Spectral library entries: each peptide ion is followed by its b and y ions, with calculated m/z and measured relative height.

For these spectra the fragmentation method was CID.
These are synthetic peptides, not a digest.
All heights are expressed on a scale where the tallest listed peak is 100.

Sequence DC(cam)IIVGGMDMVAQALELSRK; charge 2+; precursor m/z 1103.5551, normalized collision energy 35
1605.809;100 (y15+), 1015.589;76 (y9+), 1245.698;74 (y11+),
1046.042;69 (y19++), 852.942;49 (y16++), 1704.877;49 (y16+),
909.484;45 (y17++), 944.552;44 (y8+), 1360.725;34 (y12+),
816.494;32 (y7+), 1548.787;32 (y14+), 803.408;27 (y15++),
632.373;23 (y5+), 966.026;23 (y18++), 502.233;22 (b4+),
745.457;20 (y6+), 1114.658;18 (y10+), 389.149;17 (b3+),
1491.766;17 (y13+), 503.330;15 (y4+), 961.412;15 (b9+),
1191.521;14 (b11+), 1030.502;13 (b19++), 1817.961;13 (y17+),
846.385;12 (b8+), 601.301;11 (b5+), 1461.653;11 (b14+),
715.344;10 (b7+), 390.246;8 (y3+), 1092.452;8 (b10+),
658.323;7 (b6+), 746.387;7 (y13++), 774.897;7 (y14++),
1262.558;7 (b12+), 623.353;6 (y11++), 1574.738;5 (b15+),
1703.780;5 (b16+), 1816.864;5 (b17+), 1390.616;4 (b13+),
1931.045;3 (y18+)

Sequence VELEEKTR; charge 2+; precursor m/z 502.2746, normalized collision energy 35
388.219;100 (y6++), 775.431;54 (y6+), 452.740;31 (y7++),
229.118;30 (b2+), 662.347;30 (y5+), 533.304;27 (y4+),
404.262;14 (y3+), 276.167;9 (y2+), 471.245;8 (b4+),
342.202;6 (b3+), 904.473;4 (y7+), 600.288;3 (b5+),
175.119;2 (y1+), 829.430;2 (b7+), 331.677;1 (y5++),
728.383;1 (b6+)

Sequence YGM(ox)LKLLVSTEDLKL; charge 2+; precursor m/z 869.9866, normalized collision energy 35
934.543;100 (b8+), 805.430;79 (y7+), 1479.776;69 (b13+),
1366.692;68 (b12+), 1130.667;63 (y10+), 835.475;50 (b7+),
1017.583;47 (y9+), 904.499;43 (y8+), 683.850;30 (b12++),
722.391;30 (b6+), 373.281;26 (y3+), 804.439;25 (b14++),
1258.762;20 (y11+), 1021.575;18 (b9+), 368.127;17 (b3+),
481.212;17 (b4+), 718.398;17 (y6+), 609.307;14 (b5+),
1251.665;14 (b11+), 740.392;12 (b13++), 452.753;10 (y8++),
488.308;10 (y4+), 788.455;10 (y14++), 260.197;9 (y2+),
759.944;9 (y13++), 1371.846;9 (y12+), 617.350;7 (y5+),
1122.623;7 (b10+), 626.336;4 (b11++), 686.427;4 (y12++),
467.775;3 (b8++), 511.291;3 (b9++), 629.884;2 (y11++)

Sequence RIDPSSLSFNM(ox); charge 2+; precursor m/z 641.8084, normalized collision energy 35
769.420;100 (b7+), 514.197;78 (y4+), 1003.521;47 (b9+),
385.219;42 (b3+), 856.452;40 (b8+), 280.096;33 (y2+),
898.398;31 (y8+), 1117.564;25 (b10+), 427.165;24 (y3+),
559.285;18 (b10++), 569.304;18 (b5+), 656.336;18 (b6+),
627.281;17 (y5+), 714.313;10 (y6+), 1013.424;5 (y9+),
270.192;4 (b2+), 328.672;2 (b6++), 482.272;2 (b4+),
502.264;1 (b9++)

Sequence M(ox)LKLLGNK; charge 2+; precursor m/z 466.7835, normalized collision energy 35
672.440;100 (y6+), 544.345;97 (y5+), 785.524;62 (y7+),
431.261;53 (y4+), 786.454;53 (b7+), 318.177;47 (y3+),
615.390;44 (b5+), 261.156;31 (y2+), 147.113;28 (y1+),
336.709;25 (b6++), 502.306;25 (b4+), 393.731;19 (b7++),
389.222;16 (b3+)

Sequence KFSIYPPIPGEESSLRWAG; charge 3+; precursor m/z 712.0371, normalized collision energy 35
901.478;100 (b16++), 994.517;80 (b17++), 594.786;61 (y11++),
946.540;57 (b8+), 748.381;28 (y14++), 639.350;22 (b5+),
679.853;13 (b12++), 689.373;13 (y6+), 823.427;13 (b15++),
489.257;12 (y4+), 602.341;10 (y5+), 522.300;9 (b9++),
766.885;9 (b14++), 776.405;9 (y7+), 333.156;7 (y3+),
417.231;6 (b7++), 829.912;6 (y15++), 1188.564;6 (y11+),
368.705;4 (b6++), 473.773;4 (b8++), 615.332;4 (b11++),
905.448;4 (y8+), 723.369;3 (b13++), 736.403;3 (b6+),
929.970;3 (y17++), 476.287;1 (b4+), 651.328;1 (y12++),
1003.505;1 (y18++), 1091.512;1 (y10+)

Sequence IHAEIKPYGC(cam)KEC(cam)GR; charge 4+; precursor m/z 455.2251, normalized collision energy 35
523.250;100 (y13+++), 564.314;60 (b5+), 376.164;28 (y9+++),
568.936;25 (y14+++), 251.150;15 (b2+), 433.684;7 (y7++),
515.216;4 (y8++), 322.187;3 (b3+), 433.229;3 (b11+++),
521.214;3 (y4+), 627.790;3 (y10++), 684.332;3 (y11++),
392.171;2 (y3+), 418.862;2 (y10+++), 692.409;2 (b6+),
649.309;1 (y5+)

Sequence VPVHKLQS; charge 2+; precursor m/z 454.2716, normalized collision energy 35
404.737;100 (y7++), 612.346;19 (y5+), 711.415;16 (y6+),
356.211;12 (y6++), 401.750;10 (b7++), 197.128;8 (b2+),
475.287;6 (y4+), 433.256;4 (b4+), 808.468;4 (y7+),
296.197;3 (b3+), 306.677;3 (y5++), 674.435;3 (b6+),
347.193;2 (y3+), 561.351;2 (b5+), 217.132;1 (b4++),
234.108;1 (y2+)

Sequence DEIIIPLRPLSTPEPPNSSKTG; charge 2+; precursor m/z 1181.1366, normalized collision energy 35
787.394;100 (y8+), 1574.879;87 (b14+), 889.476;46 (y17++),
1777.944;45 (y17+), 1123.623;39 (y21++), 787.943;36 (b14++),
1348.783;20 (b12+), 1059.102;19 (y20++), 1013.490;18 (y10+),
946.018;17 (y18++), 1143.621;17 (b21++), 950.567;14 (b8+),
1114.537;12 (y11+), 1411.706;12 (y14+), 471.245;11 (b4+),
1002.560;8 (y19++), 1160.704;8 (b10+), 1247.736;8 (b11+),
358.161;6 (b3+), 1891.028;6 (y18+), 1201.570;5 (y12+),
1567.807;5 (y15+), 690.342;4 (y7+), 584.329;3 (b5+),
593.289;3 (y6+), 1671.932;3 (b15+), 479.246;2 (y5+),
784.407;2 (y15++), 1883.027;2 (b17+), 1970.059;2 (b18+),
916.437;1 (y9+), 1093.097;1 (b20++), 1445.836;1 (b13+),
1680.891;1 (y16+)

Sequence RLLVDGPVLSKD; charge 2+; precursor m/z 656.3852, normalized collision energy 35
597.372;100 (b5+), 963.599;78 (b9+), 715.398;69 (y7+),
1050.631;52 (b10+), 850.515;49 (b8+), 589.866;21 (b11++),
349.172;15 (y3+), 462.256;13 (y4+), 482.345;13 (b4+),
262.140;8 (y2+), 525.819;7 (b10++), 578.335;5 (y11++),
830.425;5 (y8+), 329.692;3 (y6++), 383.277;3 (b3+),
376.227;2 (b7++), 425.761;2 (b8++), 929.494;2 (y9+),
1155.662;2 (y11+), 561.324;1 (y5+)

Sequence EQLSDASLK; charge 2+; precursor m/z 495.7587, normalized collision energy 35
620.325;100 (y6+), 733.409;56 (y7+), 533.293;42 (y5+),
418.266;37 (y4+), 347.229;22 (y3+), 367.208;8 (y7++),
258.108;5 (b2+), 260.197;5 (y2+), 731.321;4 (b7+),
147.113;3 (y1+), 371.193;1 (b3+), 458.225;1 (b4+)